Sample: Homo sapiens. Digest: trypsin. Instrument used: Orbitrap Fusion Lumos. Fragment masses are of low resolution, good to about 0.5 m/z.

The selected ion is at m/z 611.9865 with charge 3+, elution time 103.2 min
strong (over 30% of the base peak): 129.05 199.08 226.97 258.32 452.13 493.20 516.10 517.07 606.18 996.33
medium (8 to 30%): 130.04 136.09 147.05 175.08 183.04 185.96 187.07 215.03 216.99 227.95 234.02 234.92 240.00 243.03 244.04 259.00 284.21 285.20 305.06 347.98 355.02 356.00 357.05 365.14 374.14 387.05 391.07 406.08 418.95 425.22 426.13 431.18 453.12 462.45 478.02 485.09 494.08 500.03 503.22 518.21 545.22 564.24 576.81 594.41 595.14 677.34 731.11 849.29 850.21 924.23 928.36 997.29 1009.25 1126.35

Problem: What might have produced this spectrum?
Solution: EKELQTIFDTLPPM[+15.9949]R [95%]

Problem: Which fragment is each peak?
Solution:
  175.08 y(1)
  258.32 b(2)
  305.06 y(2)-17
  365.14 b(6)^2+
  387.05 b(3)
  516.10 y(4)
  606.18 prec-18^3+

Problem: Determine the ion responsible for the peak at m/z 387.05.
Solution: Assignment for m/z 387.05: b(3), i.e. the first 3 residues (EKE), charge 1+.

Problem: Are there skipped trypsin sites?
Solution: 1 left uncut: after K2.

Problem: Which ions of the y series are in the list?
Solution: y1 and y4.

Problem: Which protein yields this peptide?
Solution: Dystrophin (DMD, P11532), residues 929 to 943.